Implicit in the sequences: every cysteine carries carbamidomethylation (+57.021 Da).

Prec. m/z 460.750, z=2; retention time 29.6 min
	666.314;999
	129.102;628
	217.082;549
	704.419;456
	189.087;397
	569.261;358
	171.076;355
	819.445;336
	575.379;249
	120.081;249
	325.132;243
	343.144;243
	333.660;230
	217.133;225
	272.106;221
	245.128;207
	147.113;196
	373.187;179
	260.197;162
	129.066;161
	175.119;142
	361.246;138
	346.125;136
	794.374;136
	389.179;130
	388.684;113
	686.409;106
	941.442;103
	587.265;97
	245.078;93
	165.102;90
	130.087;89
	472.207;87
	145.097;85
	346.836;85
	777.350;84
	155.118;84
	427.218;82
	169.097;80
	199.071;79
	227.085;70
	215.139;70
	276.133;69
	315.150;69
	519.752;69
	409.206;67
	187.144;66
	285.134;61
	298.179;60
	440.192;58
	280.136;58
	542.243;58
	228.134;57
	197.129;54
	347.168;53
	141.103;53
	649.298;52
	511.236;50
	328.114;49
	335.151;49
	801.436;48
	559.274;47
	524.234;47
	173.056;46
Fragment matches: y1-H2O at 129.102; y1-NH3 at 130.087; y1 at 147.113; a2 at 189.087; b2-H2O at 199.071; b2 at 217.082; y2 at 260.197; b3-H2O at 328.114; b3 at 346.125; y3 at 361.246; b5-H2O at 542.243; y5 at 575.379; y6-H2O at 686.409; y6 at 704.419; y7-H2O at 801.436; y7 at 819.445
Peptide matches:
1. TDEITTLK [high]
Modifications: none
Elemental formula: C39H69N9O16
Intensity explained: 37%
Source protein: Apolipoprotein A-I (LOC127362115, A0A8P4GDQ8)
Position in protein: 228-235
Organism: Dicentrarchus labrax
Neutral mass: 919.485 Da
Specificity: one end was not made by the enzyme

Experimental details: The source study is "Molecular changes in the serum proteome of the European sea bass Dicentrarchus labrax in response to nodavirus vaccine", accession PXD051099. Organism of origin: Dicentrarchus labrax. The protein sample was treated with trypsin for digestion. Instrument for these spectra: Orbitrap Exploris 480.